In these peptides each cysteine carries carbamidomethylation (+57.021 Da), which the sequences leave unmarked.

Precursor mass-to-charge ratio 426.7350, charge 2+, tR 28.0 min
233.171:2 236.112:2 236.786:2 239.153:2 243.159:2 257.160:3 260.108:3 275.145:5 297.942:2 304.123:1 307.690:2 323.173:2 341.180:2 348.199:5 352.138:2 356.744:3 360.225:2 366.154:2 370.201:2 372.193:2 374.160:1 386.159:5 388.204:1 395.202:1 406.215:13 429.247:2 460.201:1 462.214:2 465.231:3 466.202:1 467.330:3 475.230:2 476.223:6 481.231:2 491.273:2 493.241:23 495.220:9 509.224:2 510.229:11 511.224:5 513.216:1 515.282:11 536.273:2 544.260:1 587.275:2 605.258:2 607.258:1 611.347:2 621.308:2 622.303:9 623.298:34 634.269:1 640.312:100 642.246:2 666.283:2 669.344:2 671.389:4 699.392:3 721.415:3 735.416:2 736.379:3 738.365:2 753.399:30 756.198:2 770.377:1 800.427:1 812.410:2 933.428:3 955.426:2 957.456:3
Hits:
* VIFSMQK | 99%
Mass error: -2.4 ppm
Species: Flavobacterium johnsoniae
Order not fixed by the main ion series: M5-K7
Ions assigned: y3+ at 406.215, y4+ at 493.241, y5+ at 640.312, y6+ at 753.399, b3+ at 360.225, y2-H2O+ at 257.160, y3-H2O+ at 388.204, y4-H2O+ at 475.230, y4-NH3+ at 476.223, y5-H2O+ at 622.303, y5-NH3+ at 623.298, y6-NH3+ at 736.379, b4-H2O+ at 429.247, int MQ at 260.108

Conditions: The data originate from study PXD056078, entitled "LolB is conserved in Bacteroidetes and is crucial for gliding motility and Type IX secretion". This sample is of Flavobacterium johnsoniae origin. Protein cleavage by trypsin. MS instrument: timsTOF Pro.